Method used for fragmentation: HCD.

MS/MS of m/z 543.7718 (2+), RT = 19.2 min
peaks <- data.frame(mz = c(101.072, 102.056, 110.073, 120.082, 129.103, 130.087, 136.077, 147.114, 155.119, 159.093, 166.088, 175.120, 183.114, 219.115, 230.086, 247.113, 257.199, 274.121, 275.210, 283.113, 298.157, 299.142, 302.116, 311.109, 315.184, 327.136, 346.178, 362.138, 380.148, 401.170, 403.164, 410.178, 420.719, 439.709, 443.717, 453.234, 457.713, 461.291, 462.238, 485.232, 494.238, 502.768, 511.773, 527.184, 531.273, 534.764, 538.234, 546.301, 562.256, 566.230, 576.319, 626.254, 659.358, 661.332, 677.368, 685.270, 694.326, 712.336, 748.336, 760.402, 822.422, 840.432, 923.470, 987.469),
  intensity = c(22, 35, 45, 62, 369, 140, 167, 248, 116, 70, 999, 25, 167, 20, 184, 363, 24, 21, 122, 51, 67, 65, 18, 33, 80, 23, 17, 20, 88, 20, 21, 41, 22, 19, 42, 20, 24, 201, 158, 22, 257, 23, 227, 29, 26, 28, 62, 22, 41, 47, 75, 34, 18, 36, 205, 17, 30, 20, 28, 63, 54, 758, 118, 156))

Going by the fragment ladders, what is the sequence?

The precursor has m/z 543.7718 and charge 2+, which gives a neutral mass of 1085.529 Da.

From the C-terminus, the y series, with water plus one proton (19.018) as its origin:
y1 147.114: +128.096 = K
y2 275.210: +128.096 = K
y3 461.291: +186.081 = W
y4 576.319: +115.028 = D
y5 677.368: +101.049 = T
y6 840.432: +163.064 = Y
y7 987.469: +147.037 = M(+15.99)
Final y -> MH+: 99.07 = V

Take a proton (1.007) as the start and read the b series from the N-terminus:
b2 247.113: +246.106 = possibly M(+15.99) + V (order not shown)
b3 410.178: +163.065 = Y
b5 626.254: +216.076 = possibly D + T, or E + S (order not shown)
Remaining mass between the last b ion and MH+ - H2O: 442.27 = an unread stretch

The match is VM[Oxidation]YTDWKK (calculated mass 1085.522 Da).

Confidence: 99%
Labelled peaks: y1-H2O at 129.103; y1-NH3 at 130.087; immonium Y at 136.077; y1 at 147.114; immonium W at 159.093; b2-CH4SO at 183.114; b2 at 247.113; y2-H2O at 257.199; int. DW-CO at 274.121; y2 at 275.210; int. M[Oxidation]Y-CO at 283.113; int. DW at 302.116; int. M[Oxidation]Y at 311.109; int. WK at 315.184; b3-CH4SO at 346.178; int. YTD-H2O at 362.138; int. YTD at 380.148; int. TDW at 403.164; b3 at 410.178; y6²⁺ at 420.719; y3 at 461.291; y7-CH4SO²⁺ at 462.238; y7-H2O²⁺ at 485.232; y7²⁺ at 494.238; precursor-CH4SO²⁺ at 511.773; int. M[Oxidation]YTD at 527.184; precursor-H2O²⁺ at 534.764; b5-CH4SO at 562.256; int. YTDW at 566.230; y4 at 576.319; b5 at 626.254; y5-H2O at 659.358; y5 at 677.368; b6-CH4SO at 748.336; y6-H2O at 822.422; y6 at 840.432; y7-CH4SO at 923.470; y7 at 987.469